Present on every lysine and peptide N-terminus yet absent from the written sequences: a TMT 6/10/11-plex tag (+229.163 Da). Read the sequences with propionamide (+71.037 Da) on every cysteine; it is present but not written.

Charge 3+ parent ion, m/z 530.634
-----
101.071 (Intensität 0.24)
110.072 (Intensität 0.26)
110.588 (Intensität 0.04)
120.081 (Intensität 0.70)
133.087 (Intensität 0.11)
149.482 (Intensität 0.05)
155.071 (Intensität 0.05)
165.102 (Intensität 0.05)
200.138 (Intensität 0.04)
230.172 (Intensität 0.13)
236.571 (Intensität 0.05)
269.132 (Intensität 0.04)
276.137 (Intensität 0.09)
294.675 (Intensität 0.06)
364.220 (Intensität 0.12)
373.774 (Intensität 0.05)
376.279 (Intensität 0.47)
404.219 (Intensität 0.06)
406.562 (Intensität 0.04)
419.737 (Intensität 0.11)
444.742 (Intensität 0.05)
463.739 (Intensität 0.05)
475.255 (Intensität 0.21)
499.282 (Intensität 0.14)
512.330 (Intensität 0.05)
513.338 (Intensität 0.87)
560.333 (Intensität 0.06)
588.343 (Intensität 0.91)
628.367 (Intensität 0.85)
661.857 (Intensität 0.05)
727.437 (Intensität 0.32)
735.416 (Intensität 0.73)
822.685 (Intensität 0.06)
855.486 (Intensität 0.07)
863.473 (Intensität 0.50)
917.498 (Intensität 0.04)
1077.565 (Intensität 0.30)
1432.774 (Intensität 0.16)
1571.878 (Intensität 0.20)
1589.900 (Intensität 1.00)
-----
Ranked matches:
  CALFQVDHK (99%)
Mods: only the fixed ones
Elemental formula: C66[13C]8H118N16[15N]2O18S
Theoretical neutral mass: 1588.8801 Da
Share of listed intensity explained: 85%
Bond coverage: 8 of 8
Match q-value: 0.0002
Neutral mass: 1588.880 Da
Order not fixed by the main ion series: none
Fragment assignments: 1589.900 = precursor, 588.343 = b3, 513.338 = y2, 628.367 = y3, 735.416 = b4, 120.081 = immonium F, 863.473 = b5, 376.279 = y1, 727.437 = y4, 1077.565 = b7, 110.072 = immonium H, 101.071 = immonium Q, 475.255 = b2, 230.172 = tag ion, 364.220 = y4^2+, 419.737 = y5-NH3^2+, 276.137 = internal FQ, 855.486 = y5, 404.219 = b1

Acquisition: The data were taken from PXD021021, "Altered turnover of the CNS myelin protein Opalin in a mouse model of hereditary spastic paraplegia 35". The sample under study is from Mus musculus. The sample: material: brain myelin; mixed conditions: wild type and FA2H knockout at 6, 13 and 17 months. Digestion: trypsin. Measured on LTQ Orbitrap Velos. Processing: isotope clusters collapsed and converted to charge 1; other peaks left as measured.